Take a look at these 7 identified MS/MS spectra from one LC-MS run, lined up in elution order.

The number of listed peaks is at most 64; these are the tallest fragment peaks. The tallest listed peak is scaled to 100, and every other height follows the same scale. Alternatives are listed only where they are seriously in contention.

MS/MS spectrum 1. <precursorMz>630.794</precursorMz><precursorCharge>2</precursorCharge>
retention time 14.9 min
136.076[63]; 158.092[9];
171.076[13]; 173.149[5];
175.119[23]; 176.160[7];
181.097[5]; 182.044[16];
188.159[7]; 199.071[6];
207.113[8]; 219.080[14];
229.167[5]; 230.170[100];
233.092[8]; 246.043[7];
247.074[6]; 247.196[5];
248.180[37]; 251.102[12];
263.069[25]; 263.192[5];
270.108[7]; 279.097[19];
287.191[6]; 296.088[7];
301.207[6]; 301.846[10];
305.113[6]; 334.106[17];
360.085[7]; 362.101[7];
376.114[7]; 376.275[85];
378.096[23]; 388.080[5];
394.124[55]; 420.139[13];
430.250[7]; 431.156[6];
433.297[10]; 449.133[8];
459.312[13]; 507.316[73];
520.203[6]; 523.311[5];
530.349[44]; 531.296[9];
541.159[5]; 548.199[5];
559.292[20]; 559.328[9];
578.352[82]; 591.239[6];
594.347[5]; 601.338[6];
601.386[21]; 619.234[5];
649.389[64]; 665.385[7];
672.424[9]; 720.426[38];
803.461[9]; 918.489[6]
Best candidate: YDDM(ox)AAAMK(tmt)
Est. probability: 99%
Chemical formula: C50[13C]4H86N11[15N]O18S2; Theoretical neutral mass: 1259.5729 Da; Stretches of unproven order: Y1-D2
Fragment ions:
136.076[63] imm. Y; 158.092[9] ?;
171.076[13] ?; 173.149[5] ?;
175.119[23] ?; 176.160[7] ?;
181.097[5] ?; 182.044[16] ?;
188.159[7] ?; 199.071[6] ?;
207.113[8] ?; 219.080[14] M(ox)A internal;
229.167[5] ?; 230.170[100] intact tag;
233.092[8] ?; 246.043[7] ?;
247.074[6] ?; 247.196[5] ?;
248.180[37] ?; 251.102[12] a2;
263.069[25] DM(ox) internal; 263.192[5] ?;
270.108[7] ?; 279.097[19] b2;
287.191[6] ?; 296.088[7] ?;
301.207[6] ?; 301.846[10] ?;
305.113[6] ?; 334.106[17] DM(ox)A internal;
360.085[7] ?; 362.101[7] ?;
376.114[7] b3-H2O; 376.275[85] y1;
378.096[23] DDM(ox) internal; 388.080[5] ?;
394.124[55] b3; 420.139[13] ?;
430.250[7] ?; 431.156[6] ?;
433.297[10] ?; 449.133[8] DDM(ox)A internal;
459.312[13] ?; 507.316[73] y2;
520.203[6] ?; 523.311[5] ?;
530.349[44] ?; 531.296[9] ?;
541.159[5] b4; 548.199[5] b5-CH4SO;
559.292[20] ?; 559.328[9] ?;
578.352[82] y3; 591.239[6] ?;
594.347[5] ?; 601.338[6] ?;
601.386[21] ?; 619.234[5] b6-CH4SO;
649.389[64] y4; 665.385[7] ?;
672.424[9] ?; 720.426[38] y5;
803.461[9] y6-CH4SO; 918.489[6] y7-CH4SO

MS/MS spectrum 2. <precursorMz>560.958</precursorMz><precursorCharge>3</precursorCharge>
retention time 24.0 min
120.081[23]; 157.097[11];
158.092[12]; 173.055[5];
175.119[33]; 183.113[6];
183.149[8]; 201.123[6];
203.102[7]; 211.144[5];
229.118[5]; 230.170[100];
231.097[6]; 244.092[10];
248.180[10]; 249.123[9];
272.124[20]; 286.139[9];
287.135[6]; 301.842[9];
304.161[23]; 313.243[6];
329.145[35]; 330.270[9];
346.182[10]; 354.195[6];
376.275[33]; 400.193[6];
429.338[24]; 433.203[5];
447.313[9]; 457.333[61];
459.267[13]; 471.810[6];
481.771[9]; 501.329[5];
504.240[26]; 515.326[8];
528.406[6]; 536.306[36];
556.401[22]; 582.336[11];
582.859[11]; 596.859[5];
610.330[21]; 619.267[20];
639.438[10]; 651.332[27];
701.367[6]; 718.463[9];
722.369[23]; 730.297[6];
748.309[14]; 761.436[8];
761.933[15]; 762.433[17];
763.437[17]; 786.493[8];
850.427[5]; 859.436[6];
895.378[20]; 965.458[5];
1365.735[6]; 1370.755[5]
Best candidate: K(tmt)VVTEFEDAEER
Est. probability: 95%
Chemical formula: C70[13C]4H118N17[15N]O26; Theoretical neutral mass: 1679.8569 Da; Stretches of unproven order: K1-V2, T4-E5
Fragment ions:
120.081[23] imm. F; 157.097[11] ?;
158.092[12] y1-NH3; 173.055[5] ?;
175.119[33] y1; 183.113[6] ?;
183.149[8] ?; 201.123[6] ?;
203.102[7] ?; 211.144[5] ?;
229.118[5] ?; 230.170[100] intact tag;
231.097[6] ?; 244.092[10] ?;
248.180[10] ?; 249.123[9] ?;
272.124[20] ?; 286.139[9] ?;
287.135[6] y2-NH3; 301.842[9] ?;
304.161[23] y2; 313.243[6] ?;
329.145[35] ?; 330.270[9] a1;
346.182[10] ?; 354.195[6] ?;
376.275[33] ?; 400.193[6] ?;
429.338[24] a2; 433.203[5] y3;
447.313[9] ?; 457.333[61] b2;
459.267[13] ?; 471.810[6] ?;
481.771[9] ?; 501.329[5] ?;
504.240[26] y4; 515.326[8] ?;
528.406[6] a3; 536.306[36] ?;
556.401[22] b3; 582.336[11] ?;
582.859[11] ?; 596.859[5] ?;
610.330[21] ?; 619.267[20] y5;
639.438[10] b4-H2O; 651.332[27] ?;
701.367[6] ?; 718.463[9] ?;
722.369[23] ?; 730.297[6] y6-H2O;
748.309[14] y6; 761.436[8] ?;
761.933[15] ?; 762.433[17] ?;
763.437[17] ?; 786.493[8] b5;
850.427[5] ?; 859.436[6] ?;
895.378[20] y7; 965.458[5] ?;
1365.735[6] ?; 1370.755[5] ?

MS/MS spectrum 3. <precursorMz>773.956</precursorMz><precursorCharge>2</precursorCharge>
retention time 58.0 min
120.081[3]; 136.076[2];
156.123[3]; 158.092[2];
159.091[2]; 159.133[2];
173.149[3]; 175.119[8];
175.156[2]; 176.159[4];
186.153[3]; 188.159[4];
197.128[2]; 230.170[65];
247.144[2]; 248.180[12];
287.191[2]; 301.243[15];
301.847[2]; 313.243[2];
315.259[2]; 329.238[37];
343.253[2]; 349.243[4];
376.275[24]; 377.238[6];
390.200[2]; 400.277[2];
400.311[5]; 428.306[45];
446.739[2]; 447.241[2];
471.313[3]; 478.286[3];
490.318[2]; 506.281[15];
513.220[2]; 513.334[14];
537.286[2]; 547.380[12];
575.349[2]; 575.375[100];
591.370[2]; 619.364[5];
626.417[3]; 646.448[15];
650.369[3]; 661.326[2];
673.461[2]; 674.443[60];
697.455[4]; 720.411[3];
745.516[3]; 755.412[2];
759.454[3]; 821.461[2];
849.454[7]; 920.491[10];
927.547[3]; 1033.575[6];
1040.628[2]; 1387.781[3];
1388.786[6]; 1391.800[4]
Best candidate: (tmt)-FEITEALHK(tmt) as its M+1 isotope
Est. probability: 99%
Chemical formula: C66[13C]8H118N14[15N]2O19; Theoretical neutral mass: 1544.8968 Da; Stretches of unproven order: none
Fragment ions:
120.081[3] imm. F; 136.076[2] ?;
156.123[3] ?; 158.092[2] ?;
159.091[2] ?; 159.133[2] ?;
173.149[3] ?; 175.119[8] ?;
175.156[2] ?; 176.159[4] ?;
186.153[3] ?; 188.159[4] ?;
197.128[2] ?; 230.170[65] intact tag;
247.144[2] ?; 248.180[12] ?;
287.191[2] ?; 301.243[15] ?;
301.847[2] ?; 313.243[2] ?;
315.259[2] ?; 329.238[37] ?;
343.253[2] ?; 349.243[4] a1;
376.275[24] y1; 377.238[6] b1;
390.200[2] ?; 400.277[2] ?;
400.311[5] ?; 428.306[45] ?;
446.739[2] ?; 447.241[2] ?;
471.313[3] ?; 478.286[3] a2;
490.318[2] ?; 506.281[15] b2;
513.220[2] ?; 513.334[14] y2;
537.286[2] ?; 547.380[12] ?;
575.349[2] ?; 575.375[100] ?;
591.370[2] a3; 619.364[5] b3;
626.417[3] y3; 646.448[15] ?;
650.369[3] ?; 661.326[2] ?;
673.461[2] ?; 674.443[60] ?;
697.455[4] y4; 720.411[3] b4;
745.516[3] ?; 755.412[2] ?;
759.454[3] ?; 821.461[2] a5;
849.454[7] b5; 920.491[10] b6;
927.547[3] y6; 1033.575[6] b7;
1040.628[2] y7; 1387.781[3] ?;
1388.786[6] ?; 1391.800[4] ?

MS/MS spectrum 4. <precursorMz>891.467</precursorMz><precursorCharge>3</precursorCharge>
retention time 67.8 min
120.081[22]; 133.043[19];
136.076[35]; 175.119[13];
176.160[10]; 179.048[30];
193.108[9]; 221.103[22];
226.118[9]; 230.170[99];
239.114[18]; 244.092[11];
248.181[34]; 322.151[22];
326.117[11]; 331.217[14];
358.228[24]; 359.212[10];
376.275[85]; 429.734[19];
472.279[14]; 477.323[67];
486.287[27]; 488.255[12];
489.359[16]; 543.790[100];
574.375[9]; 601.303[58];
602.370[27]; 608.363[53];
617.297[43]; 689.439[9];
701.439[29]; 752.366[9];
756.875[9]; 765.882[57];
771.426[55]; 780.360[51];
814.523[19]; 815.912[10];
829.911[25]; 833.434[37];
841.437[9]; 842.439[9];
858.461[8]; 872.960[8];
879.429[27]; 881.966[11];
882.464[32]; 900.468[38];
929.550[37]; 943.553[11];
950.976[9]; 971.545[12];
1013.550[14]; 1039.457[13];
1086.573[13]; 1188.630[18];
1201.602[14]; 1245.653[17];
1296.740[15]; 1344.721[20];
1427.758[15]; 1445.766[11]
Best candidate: (tmt)-RNQETIN(deam)DLTDQLEYMTK(tmt) as its M+1 isotope
Est. probability: 90%
Chemical formula: C108[13C]8H189N27[15N]2O40S; Theoretical neutral mass: 2670.3576 Da; Stretches of unproven order: R1-T5, L9-D11
Fragment ions:
120.081[22] ?; 133.043[19] ?;
136.076[35] imm. Y; 175.119[13] ?;
176.160[10] ?; 179.048[30] ?;
193.108[9] ?; 221.103[22] ?;
226.118[9] ?; 230.170[99] intact tag;
239.114[18] ?; 244.092[11] DQ internal;
248.181[34] ?; 322.151[22] ?;
326.117[11] ?; 331.217[14] ?;
358.228[24] ?; 359.212[10] ?;
376.275[85] y1; 429.734[19] b5^2+;
472.279[14] ?; 477.323[67] y2;
486.287[27] ?; 488.255[12] ?;
489.359[16] ?; 543.790[100] b7^2+;
574.375[9] ?; 601.303[58] b8^2+;
602.370[27] ?; 608.363[53] y3;
617.297[43] ?; 689.439[9] ?;
701.439[29] ?; 752.366[9] ?;
756.875[9] b11-H2O^2+; 765.882[57] b11^2+;
771.426[55] y4; 780.360[51] ?;
814.523[19] ?; 815.912[10] ?;
829.911[25] b12^2+; 833.434[37] ?;
841.437[9] b5-NH3; 842.439[9] b5-NH3 M+1;
858.461[8] b5; 872.960[8] ?;
879.429[27] ?; 881.966[11] ?;
882.464[32] y5-H2O; 900.468[38] y5;
929.550[37] ?; 943.553[11] a6;
950.976[9] b14^2+; 971.545[12] b6;
1013.550[14] y6; 1039.457[13] ?;
1086.573[13] b7; 1188.630[18] ?;
1201.602[14] b8; 1245.653[17] ?;
1296.740[15] ?; 1344.721[20] ?;
1427.758[15] ?; 1445.766[11] ?

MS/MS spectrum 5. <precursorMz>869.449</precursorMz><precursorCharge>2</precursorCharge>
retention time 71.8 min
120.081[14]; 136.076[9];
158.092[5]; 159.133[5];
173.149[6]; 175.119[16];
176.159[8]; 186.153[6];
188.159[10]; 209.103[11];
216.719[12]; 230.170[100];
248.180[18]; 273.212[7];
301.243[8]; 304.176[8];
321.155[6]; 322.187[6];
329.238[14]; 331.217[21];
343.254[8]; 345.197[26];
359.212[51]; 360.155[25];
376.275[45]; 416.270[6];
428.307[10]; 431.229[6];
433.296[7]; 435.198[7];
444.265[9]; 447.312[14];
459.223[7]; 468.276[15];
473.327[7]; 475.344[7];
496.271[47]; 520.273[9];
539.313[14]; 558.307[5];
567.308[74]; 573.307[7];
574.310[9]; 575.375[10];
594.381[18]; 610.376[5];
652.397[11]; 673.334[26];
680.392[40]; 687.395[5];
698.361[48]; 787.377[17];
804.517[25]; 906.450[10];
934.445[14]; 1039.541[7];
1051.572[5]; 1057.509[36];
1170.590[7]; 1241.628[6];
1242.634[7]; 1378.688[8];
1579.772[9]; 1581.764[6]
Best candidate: (tmt)-EHAIPFDVFNYR as its M+1 isotope
Est. probability: 90%
Chemical formula: C79[13C]4H118N19[15N]O21; Theoretical neutral mass: 1735.8885 Da; Stretches of unproven order: P5-D7, V8-Y11
Fragment ions:
120.081[14] imm. F; 136.076[9] imm. Y;
158.092[5] y1-NH3; 159.133[5] ?;
173.149[6] ?; 175.119[16] y1;
176.159[8] ?; 186.153[6] ?;
188.159[10] ?; 209.103[11] HA internal;
216.719[12] ?; 230.170[100] intact tag;
248.180[18] ?; 273.212[7] ?;
301.243[8] ?; 304.176[8] ?;
321.155[6] y2-NH3; 322.187[6] HAI internal;
329.238[14] ?; 331.217[21] a1;
343.254[8] ?; 345.197[26] ?;
359.212[51] b1; 360.155[25] PFD internal;
376.275[45] ?; 416.270[6] ?;
428.307[10] ?; 431.229[6] ?;
433.296[7] ?; 435.198[7] y3-NH3;
444.265[9] ?; 447.312[14] ?;
459.223[7] PFDV internal; 468.276[15] a2;
473.327[7] ?; 475.344[7] ?;
496.271[47] b2; 520.273[9] b7^2+;
539.313[14] a3; 558.307[5] ?;
567.308[74] b3; 573.307[7] ?;
574.310[9] ?; 575.375[10] ?;
594.381[18] ?; 610.376[5] ?;
652.397[11] a4; 673.334[26] ?;
680.392[40] b4; 687.395[5] ?;
698.361[48] y5; 787.377[17] ?;
804.517[25] ?; 906.450[10] ?;
934.445[14] ?; 1039.541[7] b7;
1051.572[5] ?; 1057.509[36] y8;
1170.590[7] y9; 1241.628[6] y10;
1242.634[7] y10 M+1; 1378.688[8] y11;
1579.772[9] ?; 1581.764[6] ?

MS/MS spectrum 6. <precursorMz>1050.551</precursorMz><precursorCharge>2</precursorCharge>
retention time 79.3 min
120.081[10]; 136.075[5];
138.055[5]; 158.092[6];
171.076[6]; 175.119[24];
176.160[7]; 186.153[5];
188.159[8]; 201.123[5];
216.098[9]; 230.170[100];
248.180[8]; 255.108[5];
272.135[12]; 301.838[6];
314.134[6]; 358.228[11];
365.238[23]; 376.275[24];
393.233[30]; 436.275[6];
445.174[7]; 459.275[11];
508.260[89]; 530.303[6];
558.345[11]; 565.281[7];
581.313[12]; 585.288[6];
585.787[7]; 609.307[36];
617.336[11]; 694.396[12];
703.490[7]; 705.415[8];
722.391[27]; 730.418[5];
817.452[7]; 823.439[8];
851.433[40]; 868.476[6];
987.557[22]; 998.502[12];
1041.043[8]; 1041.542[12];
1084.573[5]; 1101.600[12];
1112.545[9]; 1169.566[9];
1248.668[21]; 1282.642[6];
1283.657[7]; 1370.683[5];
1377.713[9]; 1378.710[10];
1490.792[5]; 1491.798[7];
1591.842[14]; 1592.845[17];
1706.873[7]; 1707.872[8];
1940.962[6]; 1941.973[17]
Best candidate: (tmt)-YDTLEFNGLSISQLNR as its M+1 isotope
Est. probability: 99%
Chemical formula: C90[13C]4H148N23[15N]O30; Theoretical neutral mass: 2098.0898 Da; Stretches of unproven order: Q13-N15
Fragment ions:
120.081[10] imm. F; 136.075[5] imm. Y;
138.055[5] ?; 158.092[6] y1-NH3;
171.076[6] ?; 175.119[24] y1;
176.160[7] ?; 186.153[5] ?;
188.159[8] ?; 201.123[5] LS internal;
216.098[9] SQ internal; 230.170[100] intact tag;
248.180[8] ?; 255.108[5] ?;
272.135[12] y2-NH3; 301.838[6] ?;
314.134[6] ?; 358.228[11] ?;
365.238[23] a1; 376.275[24] ?;
393.233[30] b1; 436.275[6] ?;
445.174[7] ?; 459.275[11] ?;
508.260[89] b2; 530.303[6] y4;
558.345[11] ?; 565.281[7] ?;
581.313[12] a3; 585.288[6] ?;
585.787[7] ?; 609.307[36] b3;
617.336[11] y5; 694.396[12] a4;
703.490[7] ?; 705.415[8] ?;
722.391[27] b4; 730.418[5] y6;
817.452[7] y7; 823.439[8] a5;
851.433[40] b5; 868.476[6] ?;
987.557[22] y9; 998.502[12] b6;
1041.043[8] p-H2O^2+; 1041.542[12] p-NH3^2+;
1084.573[5] y10-NH3; 1101.600[12] y10;
1112.545[9] b7; 1169.566[9] b8;
1248.668[21] y11; 1282.642[6] b9;
1283.657[7] ?; 1370.683[5] ?;
1377.713[9] y12; 1378.710[10] y12 M+1;
1490.792[5] y13; 1491.798[7] y13 M+1;
1591.842[14] y14; 1592.845[17] y14 M+1;
1706.873[7] y15; 1707.872[8] y15 M+1;
1940.962[6] ?; 1941.973[17] ?

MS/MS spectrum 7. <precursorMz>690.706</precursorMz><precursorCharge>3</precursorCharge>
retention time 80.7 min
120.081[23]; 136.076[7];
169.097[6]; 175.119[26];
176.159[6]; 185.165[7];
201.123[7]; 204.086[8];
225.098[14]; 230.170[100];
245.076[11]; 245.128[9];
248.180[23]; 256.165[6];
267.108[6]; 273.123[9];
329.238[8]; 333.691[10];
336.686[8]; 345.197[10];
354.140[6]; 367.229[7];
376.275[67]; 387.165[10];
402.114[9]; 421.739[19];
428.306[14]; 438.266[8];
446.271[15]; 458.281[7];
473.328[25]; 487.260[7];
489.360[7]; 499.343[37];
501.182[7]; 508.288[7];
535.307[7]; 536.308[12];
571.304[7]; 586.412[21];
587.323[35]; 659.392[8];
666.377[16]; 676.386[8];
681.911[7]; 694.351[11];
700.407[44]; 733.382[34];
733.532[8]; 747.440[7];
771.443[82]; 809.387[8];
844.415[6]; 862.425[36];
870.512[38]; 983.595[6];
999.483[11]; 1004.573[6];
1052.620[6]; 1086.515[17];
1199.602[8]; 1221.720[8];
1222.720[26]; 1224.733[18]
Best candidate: (tmt)-DLELAVISHESAEASLR as its M+1 isotope
Est. probability: 99%
Chemical formula: C86[13C]4H150N23[15N]O31; Theoretical neutral mass: 2068.1003 Da; Stretches of unproven order: S11-E13, A14-L16
Fragment ions:
120.081[23] ?; 136.076[7] ?;
169.097[6] ?; 175.119[26] y1;
176.159[6] ?; 185.165[7] ?;
201.123[7] ?; 204.086[8] ?;
225.098[14] ?; 230.170[100] intact tag;
245.076[11] ?; 245.128[9] ?;
248.180[23] ?; 256.165[6] ?;
267.108[6] ?; 273.123[9] ?;
329.238[8] ?; 333.691[10] ?;
336.686[8] ?; 345.197[10] b1;
354.140[6] SHE internal; 367.229[7] ?;
376.275[67] ?; 387.165[10] ?;
402.114[9] ?; 421.739[19] ?;
428.306[14] ?; 438.266[8] ?;
446.271[15] y4; 458.281[7] b2;
473.328[25] ?; 487.260[7] ?;
489.360[7] ?; 499.343[37] ?;
501.182[7] ?; 508.288[7] ?;
535.307[7] ?; 536.308[12] ?;
571.304[7] ?; 586.412[21] ?;
587.323[35] b3; 659.392[8] ?;
666.377[16] ?; 676.386[8] ?;
681.911[7] ?; 694.351[11] ?;
700.407[44] b4; 733.382[34] y7;
733.532[8] ?; 747.440[7] ?;
771.443[82] b5; 809.387[8] ?;
844.415[6] y8-H2O; 862.425[36] y8;
870.512[38] b6; 983.595[6] b7;
999.483[11] y9; 1004.573[6] ?;
1052.620[6] b8-H2O; 1086.515[17] y10;
1199.602[8] y11; 1221.720[8] ?;
1222.720[26] ?; 1224.733[18] ?

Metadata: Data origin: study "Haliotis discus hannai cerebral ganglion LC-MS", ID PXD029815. Sampled organism(s): Haliotis discus hannai. Conditions of this sample: run type: fraction series; material: cerebral ganglion; time of day: 00:00 (group D) and 12:00 (group L) mixed in TMT set. enzyme=trypsin. Setup: LTQ FT, HCD.